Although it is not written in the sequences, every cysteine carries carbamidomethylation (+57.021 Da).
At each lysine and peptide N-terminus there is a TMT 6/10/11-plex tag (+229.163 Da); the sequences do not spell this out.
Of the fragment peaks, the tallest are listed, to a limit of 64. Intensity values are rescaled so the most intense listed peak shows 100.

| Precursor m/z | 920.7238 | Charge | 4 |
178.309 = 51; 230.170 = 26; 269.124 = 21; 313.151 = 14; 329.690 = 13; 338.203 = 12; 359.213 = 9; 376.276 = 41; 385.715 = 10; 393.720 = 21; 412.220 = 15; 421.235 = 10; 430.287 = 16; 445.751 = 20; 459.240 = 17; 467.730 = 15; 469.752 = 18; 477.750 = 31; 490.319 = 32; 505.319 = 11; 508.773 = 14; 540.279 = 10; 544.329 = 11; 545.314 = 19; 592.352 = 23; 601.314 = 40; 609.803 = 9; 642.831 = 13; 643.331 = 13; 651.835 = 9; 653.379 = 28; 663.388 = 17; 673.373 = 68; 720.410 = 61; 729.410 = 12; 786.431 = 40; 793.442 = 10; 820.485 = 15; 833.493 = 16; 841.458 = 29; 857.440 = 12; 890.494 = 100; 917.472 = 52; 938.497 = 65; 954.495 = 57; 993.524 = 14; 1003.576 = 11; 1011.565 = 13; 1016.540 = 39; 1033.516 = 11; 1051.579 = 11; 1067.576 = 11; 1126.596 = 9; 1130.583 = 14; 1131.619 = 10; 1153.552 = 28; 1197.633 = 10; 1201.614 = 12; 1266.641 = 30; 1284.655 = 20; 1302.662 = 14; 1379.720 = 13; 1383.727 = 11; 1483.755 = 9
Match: TVNNQMVNATLMNIADNPTNVQLPGM(ox)YNK
P(correct): 70%
Not ruled out: TVNNQMVNATLM(ox)NIADNPTNVQLPGMYNK, probability 15%; TVNNQMVNATLMNIADNPTNVQLP(ox)GMYNK, probability 10%
Precursor neutral mass: 3678.866 Da
Peak assignments for the first candidate: y1 at 376.28, y2 at 490.32, y3 at 653.38, y5 at 857.44, y6 at 954.50, y6^2+ at 477.75, y7 at 1067.58, b2 at 430.29, b3 at 544.33, b5 at 786.43, b6 at 917.47, b7 at 1016.54, b8 at 1130.58, b9 at 1201.61, b10 at 1302.66, y5-64 at 793.44, y6-64 at 890.49, y6-64^2+ at 445.75, y7-64 at 1003.58, y21-18^2+ at 1266.64, b10-18 at 1284.66, int NPT at 313.15, int PTNV at 412.22, int PTNVQ at 540.28, intact tag at 230.17

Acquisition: organism=Arabidopsis thaliana. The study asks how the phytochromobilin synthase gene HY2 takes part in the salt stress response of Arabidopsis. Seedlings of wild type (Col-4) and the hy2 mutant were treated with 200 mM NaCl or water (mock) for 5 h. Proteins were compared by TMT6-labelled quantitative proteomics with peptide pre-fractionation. Enzyme used for proteolysis: trypsin. Instrument: Orbitrap Fusion Lumos, HCD.